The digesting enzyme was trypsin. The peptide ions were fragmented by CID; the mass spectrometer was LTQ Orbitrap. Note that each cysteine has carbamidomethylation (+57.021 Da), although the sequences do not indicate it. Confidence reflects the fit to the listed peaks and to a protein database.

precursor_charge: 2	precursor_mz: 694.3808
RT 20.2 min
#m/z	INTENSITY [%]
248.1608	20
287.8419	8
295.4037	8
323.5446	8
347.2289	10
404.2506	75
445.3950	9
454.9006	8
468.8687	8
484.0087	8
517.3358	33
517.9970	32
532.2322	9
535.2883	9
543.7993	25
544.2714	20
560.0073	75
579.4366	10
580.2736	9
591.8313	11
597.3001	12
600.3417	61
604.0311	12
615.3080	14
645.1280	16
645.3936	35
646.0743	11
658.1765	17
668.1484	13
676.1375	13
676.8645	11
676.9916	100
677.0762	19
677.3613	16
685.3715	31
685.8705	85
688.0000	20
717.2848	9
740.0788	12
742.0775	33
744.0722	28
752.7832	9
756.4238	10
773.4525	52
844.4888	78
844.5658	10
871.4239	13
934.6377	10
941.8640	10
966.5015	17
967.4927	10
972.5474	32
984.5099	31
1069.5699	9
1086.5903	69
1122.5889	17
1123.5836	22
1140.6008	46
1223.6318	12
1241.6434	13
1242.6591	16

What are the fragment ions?
y2 = 248.16, y3 = 347.23, y4 = 404.25, y5 = 517.34, y10-NH3++ = 535.29, y10++ = 543.80, b5 = 544.27, y11-NH3++ = 591.83, b6-H2O = 597.30, y11++ = 600.34, b6 = 615.31, y6 = 645.39, precursor-H2O++ = 685.37, precursor-NH3++ = 685.87, y7-NH3 = 756.42, y7 = 773.45, y8 = 844.49, b8 = 871.42, b9-H2O = 966.50, b9-NH3 = 967.49, y9 = 972.55, b9 = 984.51, y10-NH3 = 1069.57, y10 = 1086.59, b11-H2O = 1122.59, b11-NH3 = 1123.58, b11 = 1140.60, b12-H2O = 1223.63, b12 = 1241.64

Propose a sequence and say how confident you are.
TSINQAQQLGVTK
Est. probability: 0.99
Lower-ranked matches: n/a

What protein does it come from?
Uroporphyrinogen decarboxylase (hemE, P67419), residues 268 to 280.

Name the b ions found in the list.
b5, b6, b8, b9, b11 and b12.